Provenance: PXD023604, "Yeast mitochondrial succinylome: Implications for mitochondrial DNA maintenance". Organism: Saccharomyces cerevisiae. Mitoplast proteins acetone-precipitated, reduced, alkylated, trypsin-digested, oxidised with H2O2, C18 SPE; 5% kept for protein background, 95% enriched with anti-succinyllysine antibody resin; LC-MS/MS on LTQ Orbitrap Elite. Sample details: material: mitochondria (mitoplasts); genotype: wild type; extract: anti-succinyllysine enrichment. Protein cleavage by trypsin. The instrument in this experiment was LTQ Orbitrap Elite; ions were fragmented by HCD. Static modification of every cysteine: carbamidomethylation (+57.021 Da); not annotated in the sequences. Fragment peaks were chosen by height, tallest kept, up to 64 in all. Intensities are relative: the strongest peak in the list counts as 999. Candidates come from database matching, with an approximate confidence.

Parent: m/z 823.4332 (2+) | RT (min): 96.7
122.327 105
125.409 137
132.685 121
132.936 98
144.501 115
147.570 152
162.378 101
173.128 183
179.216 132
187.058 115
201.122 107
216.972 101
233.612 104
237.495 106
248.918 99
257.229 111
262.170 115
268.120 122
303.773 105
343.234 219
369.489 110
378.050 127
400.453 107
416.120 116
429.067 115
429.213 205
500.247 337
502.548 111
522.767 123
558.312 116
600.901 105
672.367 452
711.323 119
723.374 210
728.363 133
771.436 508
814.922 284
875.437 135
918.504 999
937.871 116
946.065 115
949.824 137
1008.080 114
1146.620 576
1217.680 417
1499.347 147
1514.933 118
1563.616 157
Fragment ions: [(343.234, "y3 +PVK"), (672.367, "y6 +NTN"), (771.436, "y7 +V"), (918.504, "y8 +F"), (1146.620, "y9 +K[Succinyl]"), (723.374, "y12^2 +NNA"), (201.122, "b2 +SL"), (429.213, "b4 +NN"), (500.247, "b5 +A"), (728.363, "b6 +K[Succinyl]"), (173.128, "a2"), (814.922, "parent-NH3^2")]
Best candidate: SLNNAK[Succinyl]FVNTNPVK
Probability: 99%
Other possibilities: n/a
Mods: succinylation on K6
Intensity explained: 48%
Backbone bonds with an ion: 7 of 13
Protein match: Oxalate--CoA ligase (PCS60, P38137)
Taxon: Saccharomyces cerevisiae
Stretches of unproven order: S1-L2, N9-N11, P12-K14